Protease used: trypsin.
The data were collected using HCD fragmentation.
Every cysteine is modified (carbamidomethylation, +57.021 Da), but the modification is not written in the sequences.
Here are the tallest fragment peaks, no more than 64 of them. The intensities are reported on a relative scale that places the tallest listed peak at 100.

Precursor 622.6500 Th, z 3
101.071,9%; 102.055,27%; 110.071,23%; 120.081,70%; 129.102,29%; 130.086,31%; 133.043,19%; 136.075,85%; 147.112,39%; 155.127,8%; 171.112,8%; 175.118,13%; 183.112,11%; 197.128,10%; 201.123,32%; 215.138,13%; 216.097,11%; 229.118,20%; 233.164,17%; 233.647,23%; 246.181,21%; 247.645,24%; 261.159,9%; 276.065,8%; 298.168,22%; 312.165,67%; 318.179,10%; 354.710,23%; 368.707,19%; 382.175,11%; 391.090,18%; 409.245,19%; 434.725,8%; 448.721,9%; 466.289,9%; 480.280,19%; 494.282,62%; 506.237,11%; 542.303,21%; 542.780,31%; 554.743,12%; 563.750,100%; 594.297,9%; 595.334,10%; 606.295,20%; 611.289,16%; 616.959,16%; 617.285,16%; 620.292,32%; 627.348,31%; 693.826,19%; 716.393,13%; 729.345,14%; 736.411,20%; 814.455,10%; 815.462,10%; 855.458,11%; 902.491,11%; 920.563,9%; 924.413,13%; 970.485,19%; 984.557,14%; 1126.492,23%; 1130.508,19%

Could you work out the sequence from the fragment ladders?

The precursor ion (m/z 622.6500, charge 3+) has a neutral mass of 1864.928 Da.

Reading the y ions from the C-terminus, with water plus a proton (19.018) as the start:
y1 147.112: +128.094 = K
y2 246.181: +99.069 = V
y3 409.245: +163.064 = Y
y4 480.280: +71.035 = A
y5 627.348: +147.068 = F
y7 855.458: +228.110 = a gap, perhaps D + L/I, or E + V, or M + P
y8 970.485: +115.027 = D
y9 1130.508: +160.023 = C(+57.02)
Going from the last y ion to the whole peptide (MH+): 735.43 = a gap, not read here

We read the b series from the N-terminus, starting from a proton (1.007):
b(n) 494.282: +493.275 = a gap, not read here
b(n) 736.411: +242.129 = a gap, perhaps E + L/I, or K + N
b(n) 1126.492: +390.081 = a gap, not read here

The complement of y 855.458 lies 115.01 from b 1126.492: D
The complement of y 627.348 lies 113.10 from b 1126.492: L/I

Together the steps give [493.275 Da][242.129 Da]CDDLFAYVK, with each open stretch written as its mass. L stands for leucine or isoleucine, which have the same mass.

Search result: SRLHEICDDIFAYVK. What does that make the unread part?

493.275: SRLH, 493.276 by calculation
242.129: EI, 242.127 by calculation
Its calculated mass is 1864.914 Da, and the precursor gives 1864.928.

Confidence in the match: high, 90%
Ions assigned: immonium E at 102.06; immonium H at 110.07; immonium F at 120.08; y1-H2O at 129.10; y1-NH3 at 130.09; immonium C(cam) at 133.04; immonium Y at 136.08; y1 at 147.11; int DI-CO at 201.12; int DI at 229.12; int IF-CO at 233.16; y2 at 246.18; b4++ at 247.65; int IF at 261.16; int CD at 276.07; b5++ at 312.17; b6++ at 368.71; int FAY at 382.18; int CDD at 391.09; y3 at 409.25; b7++ at 448.72; a4 at 466.29; y4 at 480.28; b4 at 494.28; b8++ at 506.24; b9-H2O++ at 554.74; b9++ at 563.75; b5-NH3 at 606.30; b10-H2O++ at 611.29; b10++ at 620.29; y5 at 627.35; b11++ at 693.83; b12++ at 729.35; b6 at 736.41; y7 at 855.46; y8 at 970.49; b9 at 1126.49; y9 at 1130.51